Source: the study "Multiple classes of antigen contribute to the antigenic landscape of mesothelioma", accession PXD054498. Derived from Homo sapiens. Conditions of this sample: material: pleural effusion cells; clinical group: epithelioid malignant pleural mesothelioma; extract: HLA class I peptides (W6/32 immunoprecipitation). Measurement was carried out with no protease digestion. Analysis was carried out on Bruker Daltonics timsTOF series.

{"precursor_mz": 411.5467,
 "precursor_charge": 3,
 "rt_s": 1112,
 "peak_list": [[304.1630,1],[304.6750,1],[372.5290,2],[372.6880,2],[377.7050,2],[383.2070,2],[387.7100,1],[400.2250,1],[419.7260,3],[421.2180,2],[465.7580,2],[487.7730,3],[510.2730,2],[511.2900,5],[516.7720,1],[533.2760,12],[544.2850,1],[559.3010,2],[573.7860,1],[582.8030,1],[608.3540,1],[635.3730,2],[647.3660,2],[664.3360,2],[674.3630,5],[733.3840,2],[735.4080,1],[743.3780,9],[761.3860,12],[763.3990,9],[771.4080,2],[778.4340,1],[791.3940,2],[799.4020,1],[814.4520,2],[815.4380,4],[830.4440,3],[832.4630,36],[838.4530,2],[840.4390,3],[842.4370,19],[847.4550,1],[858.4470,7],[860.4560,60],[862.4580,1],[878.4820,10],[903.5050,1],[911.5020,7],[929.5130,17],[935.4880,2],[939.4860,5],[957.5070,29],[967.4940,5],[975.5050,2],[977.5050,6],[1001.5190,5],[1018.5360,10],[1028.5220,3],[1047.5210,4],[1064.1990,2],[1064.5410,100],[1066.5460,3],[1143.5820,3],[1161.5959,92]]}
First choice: APPERKYSVW - very high
Elemental formula: C58H85N15O15
Precursor error: -13.5 ppm
Share of listed intensity explained: 51%
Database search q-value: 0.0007
Precursor neutral mass: 1231.618 Da
What each peak is: y2 at 304.1630; y6 at 838.4530; y6^2 at 419.7260; y7 at 967.4940; y8 at 1064.5410; y9 at 1161.5959; b7 at 842.4370; b9 at 1028.5220; y5-H2O at 664.3360; y8-NH3 at 1047.5210; y9-H2O at 1143.5820; b5-H2O at 533.2760; a7 at 814.4520; internal-PER at 383.2070; internal-PERK at 511.2900; internal-PPERK at 608.3540; internal-PERKY at 674.3630; internal-PERKYS at 761.3860; internal-PPERKY at 771.4080